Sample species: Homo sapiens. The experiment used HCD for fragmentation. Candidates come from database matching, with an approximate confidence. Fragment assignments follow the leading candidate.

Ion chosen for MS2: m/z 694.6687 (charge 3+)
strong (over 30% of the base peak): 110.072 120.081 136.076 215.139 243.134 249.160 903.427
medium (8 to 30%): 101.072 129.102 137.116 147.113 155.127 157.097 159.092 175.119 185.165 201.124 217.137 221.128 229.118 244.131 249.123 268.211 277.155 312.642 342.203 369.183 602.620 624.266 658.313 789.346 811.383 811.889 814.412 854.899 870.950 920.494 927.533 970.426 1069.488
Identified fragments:
* 175.119 = y1 +R
* 970.426 = y7
* 1069.488 = y8 +V
* 811.383 = y14 2+
* 854.899 = y15 2+ +S
* 903.427 = y16 2+ +P
* 602.620 = y16 3+
* 277.155 = b2 +YL
* 249.160 = a2
* 101.072 = imm Q
* 110.072 = imm H
* 120.081 = imm F
* 136.076 = imm Y
* 811.889 = y14 2+ M+1
Top hit: YLPSGSSAHLVDEEFFQR - strong
Chemical formula: C94H136N24O30
Mass error: -0.6 ppm
Bonds covered: 6 of 17
From protein: Microtubule-associated protein 1S (MAP1S, Q66K74)
Residues: 953-970
Protein's organism: Homo sapiens
Neutral mass: 2080.984 Da